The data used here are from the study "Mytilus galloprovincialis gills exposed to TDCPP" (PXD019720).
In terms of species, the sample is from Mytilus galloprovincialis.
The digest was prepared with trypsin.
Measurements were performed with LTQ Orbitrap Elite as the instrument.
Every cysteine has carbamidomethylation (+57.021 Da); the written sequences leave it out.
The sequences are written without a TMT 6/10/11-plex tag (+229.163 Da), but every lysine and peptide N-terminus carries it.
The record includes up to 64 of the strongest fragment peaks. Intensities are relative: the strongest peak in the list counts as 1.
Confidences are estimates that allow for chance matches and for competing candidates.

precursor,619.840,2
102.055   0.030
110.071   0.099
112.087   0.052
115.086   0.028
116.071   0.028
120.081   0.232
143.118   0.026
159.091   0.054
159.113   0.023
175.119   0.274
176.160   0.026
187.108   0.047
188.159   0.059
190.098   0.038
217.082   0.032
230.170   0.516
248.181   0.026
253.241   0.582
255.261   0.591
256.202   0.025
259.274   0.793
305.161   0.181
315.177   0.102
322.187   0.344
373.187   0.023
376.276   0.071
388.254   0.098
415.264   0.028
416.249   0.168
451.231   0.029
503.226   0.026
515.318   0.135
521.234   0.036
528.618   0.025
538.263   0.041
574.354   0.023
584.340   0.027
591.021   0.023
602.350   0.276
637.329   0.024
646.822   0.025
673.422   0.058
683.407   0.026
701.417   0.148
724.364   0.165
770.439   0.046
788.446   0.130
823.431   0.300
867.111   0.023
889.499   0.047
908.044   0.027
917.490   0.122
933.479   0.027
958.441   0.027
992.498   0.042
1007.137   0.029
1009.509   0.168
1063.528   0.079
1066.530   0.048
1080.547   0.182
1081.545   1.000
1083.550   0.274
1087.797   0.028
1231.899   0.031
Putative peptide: WVSVSEFR (confidence 99%)
Elemental formula: C55[13C]4H88N13[15N]O15
Monoisotopic mass: 1237.6658 Da
Cleavages seen: 7 of 7
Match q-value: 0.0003
From protein: Transcriptional coactivator p15 (PC4) C-terminal domain-containing protein (MGAL_10B093231, A0A8B6C4L7)
Protein positions: 75-82
Organism: Mytilus galloprovincialis
Interpreted peaks:
  102.055 immonium E
  112.087 immonium R-NH3
  120.081 immonium F
  159.091 immonium W
  175.119 y1
  230.170 intact tag
  305.161 y2-NH3
  322.187 y2
  388.254 a1
  416.249 b1
  451.231 y3
  515.318 b2
  521.234 y4-NH3
  538.263 y4
  574.354 a3
  584.340 b3-H2O
  602.350 b3
  637.329 y5
  673.422 a4
  683.407 b4-H2O
  701.417 b4
  724.364 y6
  770.439 b5-H2O
  788.446 b5
  823.431 y7
  889.499 a6
  917.490 b6